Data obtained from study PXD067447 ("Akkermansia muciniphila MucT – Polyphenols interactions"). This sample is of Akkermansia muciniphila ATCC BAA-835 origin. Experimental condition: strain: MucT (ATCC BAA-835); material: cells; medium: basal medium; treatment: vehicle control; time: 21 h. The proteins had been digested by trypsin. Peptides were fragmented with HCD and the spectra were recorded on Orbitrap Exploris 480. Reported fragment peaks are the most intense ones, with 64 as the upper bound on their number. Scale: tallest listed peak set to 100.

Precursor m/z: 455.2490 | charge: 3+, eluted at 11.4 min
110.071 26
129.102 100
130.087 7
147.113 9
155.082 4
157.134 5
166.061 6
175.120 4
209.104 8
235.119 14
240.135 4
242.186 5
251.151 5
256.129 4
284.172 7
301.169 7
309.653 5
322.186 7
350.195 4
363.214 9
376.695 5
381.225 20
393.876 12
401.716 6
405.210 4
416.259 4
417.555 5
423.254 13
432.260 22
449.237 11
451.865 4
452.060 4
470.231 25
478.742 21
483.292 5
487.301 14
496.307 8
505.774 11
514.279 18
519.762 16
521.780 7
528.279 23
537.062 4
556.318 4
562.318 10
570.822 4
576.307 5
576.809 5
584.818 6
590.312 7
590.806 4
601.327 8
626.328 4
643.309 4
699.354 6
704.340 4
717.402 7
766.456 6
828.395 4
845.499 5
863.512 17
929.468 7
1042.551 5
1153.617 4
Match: IAHLTEHLSTNK [very high]
Modifications: none
Calculated monoisotopic mass: 1362.7256 Da
Mass error: -0.3 ppm
Share of listed intensity explained: 36%
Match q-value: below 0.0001
Neutral mass: 1362.725 Da
Order taken from the database: T5-E6, S9-N11
Ion assignments: 110.071: imm(H), 129.102: y1-H2O, 130.087: y1-NH3, 147.113: y1, 157.134: a2, 322.186: b3, 350.195: y6 2+, 393.876: y10 3+, 401.716: b7 2+, 417.555: y11 3+, 449.237: y4, 521.780: y9 2+, 562.318: y5, 590.312: y10 2+, 929.468: y8, 1042.551: y9